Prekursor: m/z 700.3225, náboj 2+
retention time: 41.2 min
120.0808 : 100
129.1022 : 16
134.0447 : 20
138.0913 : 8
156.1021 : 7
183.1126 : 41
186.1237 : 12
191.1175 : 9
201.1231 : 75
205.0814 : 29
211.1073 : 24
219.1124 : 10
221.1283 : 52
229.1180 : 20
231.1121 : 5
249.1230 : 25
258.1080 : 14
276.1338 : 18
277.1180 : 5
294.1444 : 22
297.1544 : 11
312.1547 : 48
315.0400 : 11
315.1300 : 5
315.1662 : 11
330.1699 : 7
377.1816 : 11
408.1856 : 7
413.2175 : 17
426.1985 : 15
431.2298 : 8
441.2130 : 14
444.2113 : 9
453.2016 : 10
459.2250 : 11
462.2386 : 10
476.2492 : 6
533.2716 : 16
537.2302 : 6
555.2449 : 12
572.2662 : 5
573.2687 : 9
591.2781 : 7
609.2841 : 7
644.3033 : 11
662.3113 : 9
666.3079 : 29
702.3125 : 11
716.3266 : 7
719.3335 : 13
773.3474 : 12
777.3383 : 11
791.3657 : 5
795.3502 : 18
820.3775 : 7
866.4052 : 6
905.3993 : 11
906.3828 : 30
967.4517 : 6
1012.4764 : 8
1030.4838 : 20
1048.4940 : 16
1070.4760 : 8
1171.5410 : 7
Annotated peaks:
- y1, 134.04
- y2, 205.08
- y5, 609.28
- y6, 666.31
- y7, 795.35
- y9, 1070.48
- b2, 229.12
- b3, 330.17
- b9, 1048.49
- y5-18, 591.28
- y7-18, 777.34
- y8-18, 905.40
- y8-17, 906.38
- y8-18^2, 453.20
- b2-18, 211.11
- b3-18, 312.15
- b4-18, 459.23
- b6-18, 716.33
- b7-18, 773.35
- b9-18, 1030.48
- a2, 201.12
- int. GK, 186.12
- int. FA-28, 191.12
- int. FA, 219.11
- int. TF-28, 221.13
- int. TF-18, 231.11
- int. TF, 249.12
- int. QE, 258.11
- int. FQ, 276.13
- int. EF, 277.12
- int. EGK-18, 297.15
- int. QEG, 315.13
- int. EGK, 315.17
- int. TFQ, 377.18
- int. EGKE, 444.21
- int. VTFQ, 476.25
- F immonium, 120.08
Ranking: {"EVTFQEGKEFAD": "confident, 99%"}
PTMs: none | Theoretical neutral mass: 1398.6303 Da | Intensity explained: 70% | Observed mass: 1398.630 Da

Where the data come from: Sample from Homo sapiens. Fragmentation mode: HCD.